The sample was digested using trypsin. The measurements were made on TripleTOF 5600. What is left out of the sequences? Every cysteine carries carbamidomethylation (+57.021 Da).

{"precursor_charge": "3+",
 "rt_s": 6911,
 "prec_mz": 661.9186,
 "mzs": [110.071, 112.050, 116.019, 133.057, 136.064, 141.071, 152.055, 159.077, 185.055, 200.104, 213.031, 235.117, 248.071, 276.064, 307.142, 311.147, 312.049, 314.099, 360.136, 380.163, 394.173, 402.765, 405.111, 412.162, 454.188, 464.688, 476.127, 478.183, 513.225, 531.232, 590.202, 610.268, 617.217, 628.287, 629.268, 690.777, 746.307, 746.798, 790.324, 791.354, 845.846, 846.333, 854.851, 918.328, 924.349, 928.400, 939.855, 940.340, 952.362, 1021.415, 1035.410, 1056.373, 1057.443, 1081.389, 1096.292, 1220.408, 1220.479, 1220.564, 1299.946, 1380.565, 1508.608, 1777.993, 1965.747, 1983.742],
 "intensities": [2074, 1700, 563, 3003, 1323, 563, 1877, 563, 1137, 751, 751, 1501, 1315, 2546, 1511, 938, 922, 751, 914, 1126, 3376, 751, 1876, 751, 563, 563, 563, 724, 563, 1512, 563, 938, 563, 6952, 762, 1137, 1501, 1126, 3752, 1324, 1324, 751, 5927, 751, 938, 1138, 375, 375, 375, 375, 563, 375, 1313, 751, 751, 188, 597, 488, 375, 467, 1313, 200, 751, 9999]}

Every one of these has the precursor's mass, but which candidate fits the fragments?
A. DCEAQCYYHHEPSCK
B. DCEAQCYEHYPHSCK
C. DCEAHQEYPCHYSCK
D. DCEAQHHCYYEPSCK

B, peptide DCEAQCYEHYPHSCK. b and y ions matched in the spectrum: 10 for A, 14 for B, 7 for C and 9 for D.

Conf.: confident, 99%
Ions assigned: immonium H = 110.07; int(AQ) = 200.10; int(PH) = 235.12; a2 = 248.07; b2 = 276.06; y2 = 307.14; int(AQC) = 360.14; y3 = 394.17; b3 = 405.11; y4-H2O = 513.23; y4 = 531.23; int(CYEH) = 590.20; y5-H2O = 610.27; y5 = 628.29; y10++ = 690.78; y11-NH3++ = 746.31; y12++ = 790.32; y6 = 791.35; y13-H2O++ = 845.85; y13-NH3++ = 846.33; y13++ = 854.85; y7 = 928.40; y8 = 1057.44; y10 = 1380.57; y11 = 1508.61; parent = 1983.74